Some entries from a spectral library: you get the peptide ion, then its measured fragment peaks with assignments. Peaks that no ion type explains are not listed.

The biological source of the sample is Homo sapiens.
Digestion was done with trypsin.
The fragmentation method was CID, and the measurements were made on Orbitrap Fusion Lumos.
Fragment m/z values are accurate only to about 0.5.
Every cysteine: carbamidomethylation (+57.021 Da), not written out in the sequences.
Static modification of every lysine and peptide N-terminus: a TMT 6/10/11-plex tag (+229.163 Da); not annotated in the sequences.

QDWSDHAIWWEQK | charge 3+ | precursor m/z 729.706
376.4 | 110 "y1"
473.3 | 112 "b2"
487.4 | 41 "y2-NH3"
499.9 | 431 "b6 2+"
503.4 | 38 "y5 2+"
504.4 | 254 "y2"
526.4 | 70 "b7-H2O 2+"
535.4 | 1000 "b7 2+"
591.9 | 927 "b8 2+"
615.5 | 44 "y3-H2O"
633.5 | 422 "y3"
634.6 | 26 "y3 iso1"
685.0 | 479 "b9 2+"
778.1 | 272 "b10 2+"
802.5 | 25 "y4-NH3"
819.5 | 559 "y4"
820.5 | 49 "y4 iso1"
842.6 | 310 "b11 2+"
858.1 | 95 "y11 2+"
861.5 | 144 "b5"
862.4 | 17 "b5 iso1"
906.5 | 124 "b12 2+ or y12-H2O 2+"
998.6 | 49 "b6"
1005.7 | 637 "y5"
1006.7 | 93 "y5 iso1"
1069.6 | 42 "b7"
1118.7 | 145 "y6"
1119.7 | 27 "y6 iso1"
1182.7 | 78 "b8"
1189.8 | 47 "y7"
Reliability: very high, 99%

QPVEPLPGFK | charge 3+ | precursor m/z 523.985
339.5 | 1000 "y4 2+"
376.4 | 64 "y1"
377.4 | 10 "y1 iso1"
444.6 | 160 "y6 2+"
447.5 | 90 "b6 2+"
506.3 | 64 "y2-NH3"
515.4 | 119 "b8-H2O 2+"
580.4 | 29 "y3"
677.5 | 135 "y4"
683.4 | 77 "b4"
893.6 | 178 "b6"
Reliability: high, 95%